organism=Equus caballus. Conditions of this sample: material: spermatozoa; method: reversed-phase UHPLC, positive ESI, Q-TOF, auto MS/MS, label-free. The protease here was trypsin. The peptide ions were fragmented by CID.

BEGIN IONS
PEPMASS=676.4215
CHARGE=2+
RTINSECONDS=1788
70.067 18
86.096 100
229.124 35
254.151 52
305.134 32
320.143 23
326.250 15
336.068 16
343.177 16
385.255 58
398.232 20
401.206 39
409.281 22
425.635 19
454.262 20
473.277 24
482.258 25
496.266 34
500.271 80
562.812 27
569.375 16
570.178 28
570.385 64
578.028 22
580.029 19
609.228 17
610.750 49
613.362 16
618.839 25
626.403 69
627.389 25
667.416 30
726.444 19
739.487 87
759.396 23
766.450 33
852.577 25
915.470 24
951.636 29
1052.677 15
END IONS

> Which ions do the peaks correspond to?
mz,ion
385.255,y3
569.375,y5
626.403,y6
739.487,y7
852.577,y8
951.636,y9
1052.677,y10
229.124,b2
401.206,b4
500.271,b5
613.362,b6
726.444,b7
482.258,b5-H2O
667.416,prec-H2O^2
70.067,imm P
86.096,imm L/I

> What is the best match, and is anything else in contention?
IDATVLLGALPLR - high, 99%

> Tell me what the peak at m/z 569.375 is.
Assignment for m/z 569.375: y5, i.e. the last 5 residues (ALPLR), charge 1+.

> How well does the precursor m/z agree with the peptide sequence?
Theoretical m/z 676.4190; mass error +3.7 ppm.

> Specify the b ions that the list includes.
b2, b4, b5, b6 and b7.

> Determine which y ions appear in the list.
y3, y5, y6, y7, y8, y9 and y10.